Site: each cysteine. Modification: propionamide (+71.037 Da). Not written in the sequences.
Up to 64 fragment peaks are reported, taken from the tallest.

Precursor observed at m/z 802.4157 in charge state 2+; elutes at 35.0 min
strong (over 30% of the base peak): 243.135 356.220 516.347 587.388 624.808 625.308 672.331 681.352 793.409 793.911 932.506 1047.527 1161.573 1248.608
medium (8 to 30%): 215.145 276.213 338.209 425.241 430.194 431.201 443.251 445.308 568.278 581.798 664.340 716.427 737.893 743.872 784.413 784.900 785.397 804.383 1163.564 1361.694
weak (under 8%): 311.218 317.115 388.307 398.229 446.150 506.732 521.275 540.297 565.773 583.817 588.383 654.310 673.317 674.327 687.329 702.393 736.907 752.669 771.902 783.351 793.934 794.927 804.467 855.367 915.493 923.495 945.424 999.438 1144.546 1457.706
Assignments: 445.308 is y4, 516.347 is y5 +A, 587.388 is y6 +A, 716.427 is y7 +E, 932.506 is y9 +ES, 1047.527 is y10 +D, 1161.573 is y11 +N, 1248.608 is y12 +S, 624.808 is y12++, 1361.694 is y13 +L, 681.352 is y13++, 737.893 is y14++ +L, 243.135 is b2 +EL, 356.220 is b3 +L, 443.251 is b4 +S, 672.331 is b6 +ND, 1457.706 is b14, 915.493 is y9-NH3, 1144.546 is y11-NH3, 338.209 is b3-H2O, 425.241 is b4-H2O, 654.310 is b6-H2O, 783.351 is b7-H2O, 999.438 is b9-H2O, 793.409 is precursor-H2O++, 793.911 is precursor-NH3++, 430.194 is internal LSND, 446.150 is internal SNDE, 625.308 is y12++ iso1
Proposed sequence: ELLSNDESEAAGLKK, 0.99
Explained intensity: 76%
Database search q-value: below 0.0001
Species: Homo sapiens

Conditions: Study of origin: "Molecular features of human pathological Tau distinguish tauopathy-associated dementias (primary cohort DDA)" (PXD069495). The sample comes from Homo sapiens. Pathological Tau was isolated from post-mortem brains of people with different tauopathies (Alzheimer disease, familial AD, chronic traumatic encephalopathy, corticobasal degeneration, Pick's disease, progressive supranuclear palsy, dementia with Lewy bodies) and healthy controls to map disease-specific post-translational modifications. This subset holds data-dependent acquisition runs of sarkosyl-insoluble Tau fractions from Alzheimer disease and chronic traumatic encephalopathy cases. Sample conditions: material: cerebral cortex; clinical group: chronic traumatic encephalopathy; extract: sarkosyl-insoluble fraction. The digest was prepared with trypsin. Acquisition instrument: timsTOF Pro.